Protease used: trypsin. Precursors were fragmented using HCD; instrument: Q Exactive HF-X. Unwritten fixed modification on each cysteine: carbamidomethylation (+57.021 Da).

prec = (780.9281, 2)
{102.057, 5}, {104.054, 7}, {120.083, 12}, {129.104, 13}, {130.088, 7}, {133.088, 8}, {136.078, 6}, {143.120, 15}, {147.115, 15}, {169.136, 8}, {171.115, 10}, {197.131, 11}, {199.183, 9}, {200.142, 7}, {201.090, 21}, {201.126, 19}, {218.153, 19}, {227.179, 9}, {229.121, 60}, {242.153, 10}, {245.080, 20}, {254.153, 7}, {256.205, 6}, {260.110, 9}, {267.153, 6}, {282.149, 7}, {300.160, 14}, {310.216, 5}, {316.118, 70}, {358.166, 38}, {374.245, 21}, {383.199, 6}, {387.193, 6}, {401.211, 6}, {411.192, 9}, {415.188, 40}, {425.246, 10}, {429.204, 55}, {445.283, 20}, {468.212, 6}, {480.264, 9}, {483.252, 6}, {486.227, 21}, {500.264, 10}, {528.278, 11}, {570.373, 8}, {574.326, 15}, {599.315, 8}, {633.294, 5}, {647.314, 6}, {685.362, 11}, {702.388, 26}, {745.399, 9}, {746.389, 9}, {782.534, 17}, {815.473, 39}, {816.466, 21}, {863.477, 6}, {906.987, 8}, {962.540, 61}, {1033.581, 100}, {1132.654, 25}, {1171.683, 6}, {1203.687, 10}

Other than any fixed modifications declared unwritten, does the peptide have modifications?
The answer is no.

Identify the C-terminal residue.
Lysine (K).

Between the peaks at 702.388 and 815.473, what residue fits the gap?
Gap of 113.085 observed, consistent with residue mass 113.084 for leucine or isoleucine (L/I).

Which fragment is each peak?
147.12,y1
218.15,y2
374.25,y4
445.28,y5
574.33,y6
702.39,y7
815.47,y8
962.54,y9
1033.58,y10
1132.65,y11
1203.69,y12
229.12,b2
358.17,b3
429.20,b4
528.28,b5
599.32,b6
746.39,b7
129.10,y1-H2O
130.09,y1-NH3
200.14,y2-H2O
685.36,y7-NH3
411.19,b4-H2O
201.13,a2
401.21,a4
143.12,internal AV-CO
171.12,internal AV
201.09,internal EA
242.15,internal IQ
245.08,internal DE
282.15,internal EAV-H2O
300.16,internal EAV
316.12,internal DEA
415.19,internal DEAV
102.06,imm. E
120.08,imm. F

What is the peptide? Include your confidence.
IDEAVAFIQEAGVAK (0.99)

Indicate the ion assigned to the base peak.
The ion y10 accounts for m/z 1033.581: the last 10 residues (AFIQEAGVAK), charge 1+.